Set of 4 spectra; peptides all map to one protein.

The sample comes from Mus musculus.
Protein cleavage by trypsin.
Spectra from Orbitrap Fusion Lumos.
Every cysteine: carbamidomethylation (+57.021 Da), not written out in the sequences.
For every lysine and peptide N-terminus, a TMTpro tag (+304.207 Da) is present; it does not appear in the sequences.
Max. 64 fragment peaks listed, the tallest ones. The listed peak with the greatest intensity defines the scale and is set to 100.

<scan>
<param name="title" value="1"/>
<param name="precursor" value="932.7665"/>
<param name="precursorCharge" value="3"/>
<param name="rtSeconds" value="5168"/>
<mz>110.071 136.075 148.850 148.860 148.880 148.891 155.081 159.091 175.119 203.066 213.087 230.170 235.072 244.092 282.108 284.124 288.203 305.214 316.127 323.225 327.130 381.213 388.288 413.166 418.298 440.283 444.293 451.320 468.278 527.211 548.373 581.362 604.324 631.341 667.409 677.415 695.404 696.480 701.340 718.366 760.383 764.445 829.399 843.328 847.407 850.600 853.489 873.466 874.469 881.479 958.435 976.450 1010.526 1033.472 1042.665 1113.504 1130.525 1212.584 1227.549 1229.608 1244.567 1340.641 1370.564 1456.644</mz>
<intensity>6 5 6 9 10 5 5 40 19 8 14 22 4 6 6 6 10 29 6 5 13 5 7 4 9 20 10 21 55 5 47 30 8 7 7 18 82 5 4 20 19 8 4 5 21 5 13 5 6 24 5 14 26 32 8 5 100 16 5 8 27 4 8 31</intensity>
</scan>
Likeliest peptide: YLNWESDQPDNPGEENCGVIR
Probability: 99%
Fragment matches: {"Imm-Y": 136.075, "int. PG": 155.081, "Imm-W": 159.091, "y1": 175.119, "int. SD": 203.066, "int. PD": 213.087, "int. DQ": 244.092, "int. PGE": 284.124, "y2": 288.203, "intact tag": 305.214, "int. WE": 316.127, "int. PDN": 327.130, "int. PGEE": 413.166, "a1": 440.283, "y4": 444.293, "b1": 468.278, "int. PGEEN": 527.211, "b2": 581.362, "y5": 604.324, "a3": 667.409, "b3": 695.404, "y6-NH3": 701.340, "y6": 718.366, "y7-H2O": 829.399, "y7": 847.407, "a4": 853.489, "b4": 881.479, "y8-H2O": 958.435, "y8": 976.450, "b5": 1010.526, "y9": 1033.472, "y10-NH3": 1113.504, "y10": 1130.525, "b7": 1212.584, "y11-NH3": 1227.549, "y11": 1244.567, "b8": 1340.641, "y13": 1456.644}

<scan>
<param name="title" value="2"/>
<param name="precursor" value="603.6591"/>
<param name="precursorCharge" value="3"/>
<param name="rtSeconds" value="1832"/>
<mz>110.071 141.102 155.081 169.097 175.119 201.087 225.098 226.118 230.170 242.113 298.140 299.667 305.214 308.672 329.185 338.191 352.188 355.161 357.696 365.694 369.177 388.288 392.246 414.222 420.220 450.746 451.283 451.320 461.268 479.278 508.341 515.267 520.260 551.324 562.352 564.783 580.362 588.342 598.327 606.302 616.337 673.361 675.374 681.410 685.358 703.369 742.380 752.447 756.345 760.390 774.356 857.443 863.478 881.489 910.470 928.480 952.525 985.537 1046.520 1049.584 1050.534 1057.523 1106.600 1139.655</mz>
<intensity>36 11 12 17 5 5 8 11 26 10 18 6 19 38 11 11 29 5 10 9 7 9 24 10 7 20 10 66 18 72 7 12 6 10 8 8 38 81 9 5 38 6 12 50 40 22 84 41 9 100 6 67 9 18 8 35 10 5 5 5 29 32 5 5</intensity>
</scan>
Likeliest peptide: SSHSGPAEATEK
Probability: 99%
Fragment matches: {"Imm-H": 110.071, "int. PA-CO": 141.102, "int. GP": 155.081, "int. PA": 169.097, "int. AE": 201.087, "int. SH": 225.098, "int. GPA": 226.118, "int. SGP": 242.113, "int. PAE": 298.140, "b3-H2O 2+": 299.667, "intact tag": 305.214, "b3 2+": 308.672, "b4 2+": 352.188, "int. GPAE": 355.161, "int. PAEA": 369.177, "b1": 392.246, "b6-H2O 2+": 420.220, "a2": 451.283, "y1": 451.320, "b2-H2O": 461.268, "b2": 479.278, "b8-H2O 2+": 520.260, "y2-H2O": 562.352, "b9 2+": 564.783, "y2": 580.362, "a3": 588.342, "b3-H2O": 598.327, "b10-H2O 2+": 606.302, "b3": 616.337, "a4": 675.374, "y3": 681.410, "b4-H2O": 685.358, "b4": 703.369, "b5-H2O": 742.380, "y4": 752.447, "b5": 760.390, "b6": 857.443, "y5-H2O": 863.478, "y5": 881.489, "b7-H2O": 910.470, "b7": 928.480, "y6": 952.525, "y7": 1049.584, "b8": 1057.523, "y8": 1106.600}

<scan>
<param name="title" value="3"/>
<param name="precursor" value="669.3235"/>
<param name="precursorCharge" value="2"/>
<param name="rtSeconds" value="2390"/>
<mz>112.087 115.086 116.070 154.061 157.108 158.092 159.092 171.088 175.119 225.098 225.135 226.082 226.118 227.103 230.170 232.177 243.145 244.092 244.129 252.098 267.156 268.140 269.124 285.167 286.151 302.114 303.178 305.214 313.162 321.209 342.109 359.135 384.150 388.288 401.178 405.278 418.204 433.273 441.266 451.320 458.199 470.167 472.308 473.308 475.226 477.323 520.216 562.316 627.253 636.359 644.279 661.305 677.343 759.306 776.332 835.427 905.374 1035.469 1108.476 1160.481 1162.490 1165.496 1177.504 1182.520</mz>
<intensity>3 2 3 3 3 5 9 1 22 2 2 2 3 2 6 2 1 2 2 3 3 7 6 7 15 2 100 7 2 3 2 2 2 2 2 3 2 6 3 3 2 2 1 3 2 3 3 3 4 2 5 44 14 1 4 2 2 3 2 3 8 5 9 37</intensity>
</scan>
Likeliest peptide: QEDWGDQR
Probability: 99%
Fragment matches: {"Imm-R-NH3": 112.087, "y1-H2O": 157.108, "y1-NH3": 158.092, "Imm-W": 159.092, "y1": 175.119, "int. DQ": 244.092, "y2-H2O": 285.167, "y2-NH3": 286.151, "int. DW": 302.114, "y2": 303.178, "intact tag": 305.214, "int. DWG": 359.135, "y3-NH3": 401.178, "a1": 405.278, "y3": 418.204, "b1": 433.273, "y4-NH3": 458.199, "y4": 475.226, "b2": 562.316, "y5-NH3": 644.279, "y5": 661.305, "b3": 677.343, "y6-NH3": 759.306, "y6": 776.332, "y7": 905.374, "b6": 1035.469}

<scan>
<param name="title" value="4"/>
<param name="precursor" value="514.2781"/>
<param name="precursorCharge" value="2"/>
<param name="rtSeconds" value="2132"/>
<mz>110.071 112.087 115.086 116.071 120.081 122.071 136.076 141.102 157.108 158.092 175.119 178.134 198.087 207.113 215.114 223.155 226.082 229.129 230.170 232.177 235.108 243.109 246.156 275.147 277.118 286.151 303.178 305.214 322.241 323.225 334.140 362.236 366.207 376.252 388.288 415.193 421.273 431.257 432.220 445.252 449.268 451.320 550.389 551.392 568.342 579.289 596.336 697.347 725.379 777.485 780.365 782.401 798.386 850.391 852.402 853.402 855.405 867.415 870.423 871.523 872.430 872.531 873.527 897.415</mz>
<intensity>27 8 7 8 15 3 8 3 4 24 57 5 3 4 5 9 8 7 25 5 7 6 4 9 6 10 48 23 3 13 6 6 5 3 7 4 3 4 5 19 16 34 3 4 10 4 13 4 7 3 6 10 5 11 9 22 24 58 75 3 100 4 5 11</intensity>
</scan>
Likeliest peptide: GSFEGAR
Probability: 99%
Fragment matches: {"Imm-R-NH3": 112.087, "Imm-F": 120.081, "y1-H2O": 157.108, "y1-NH3": 158.092, "y1": 175.119, "y2-NH3": 229.129, "y2": 246.156, "y3-NH3": 286.151, "y3": 303.178, "intact tag": 305.214, "int. FEG": 334.140, "b1": 362.236, "y4-NH3": 415.193, "a2": 421.273, "b2-H2O": 431.257, "y4": 432.220, "b2": 449.268, "a3": 568.342, "y5": 579.289, "b3": 596.336, "b4": 725.379, "b5": 782.401}

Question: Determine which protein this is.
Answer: C-type mannose receptor 2 (Mrc2, Q64449).

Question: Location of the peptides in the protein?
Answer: YLNWESDQPDNPGEENCGVIR (318-338), QEDWGDQR (933-940), GSFEGAR (1444-1450), SSHSGPAEATEK (1454-1465).

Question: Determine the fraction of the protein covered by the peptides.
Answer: Coverage = 48/1479 residues = 3%.